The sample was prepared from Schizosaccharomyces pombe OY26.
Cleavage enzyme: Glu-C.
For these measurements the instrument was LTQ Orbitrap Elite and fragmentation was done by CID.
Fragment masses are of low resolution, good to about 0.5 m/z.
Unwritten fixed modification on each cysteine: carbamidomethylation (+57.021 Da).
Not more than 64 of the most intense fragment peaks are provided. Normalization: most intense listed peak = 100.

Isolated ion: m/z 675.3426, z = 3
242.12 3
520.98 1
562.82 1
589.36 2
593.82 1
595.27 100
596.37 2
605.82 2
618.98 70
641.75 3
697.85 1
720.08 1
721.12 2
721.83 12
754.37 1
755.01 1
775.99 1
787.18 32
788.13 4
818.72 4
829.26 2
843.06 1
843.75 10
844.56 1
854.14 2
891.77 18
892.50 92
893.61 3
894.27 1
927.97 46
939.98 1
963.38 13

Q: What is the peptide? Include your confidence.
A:
  VAAPIMCAGITCYRALKE | secure

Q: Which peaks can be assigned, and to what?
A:
595.27  y(15)^3+
618.98  y(16)^3+
787.18  y(13)^2+
891.77  y(15)^2+
963.38  y(17)^2+
721.83  y(12)^2+
843.75  y(14)^2+
818.72  b(15)^2+
242.12  b(3)
641.75  y(11)^2+
605.82  y(10)^2+

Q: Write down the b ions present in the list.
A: b3 and b15.

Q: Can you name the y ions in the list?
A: y10, y11, y12, y13, y14, y15, y16 and y17.

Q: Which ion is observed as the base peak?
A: The ion at m/z 595.27 is y(15)^3+, corresponding to the last 15 residues (PIMCAGITCYRALKE), charge 3+.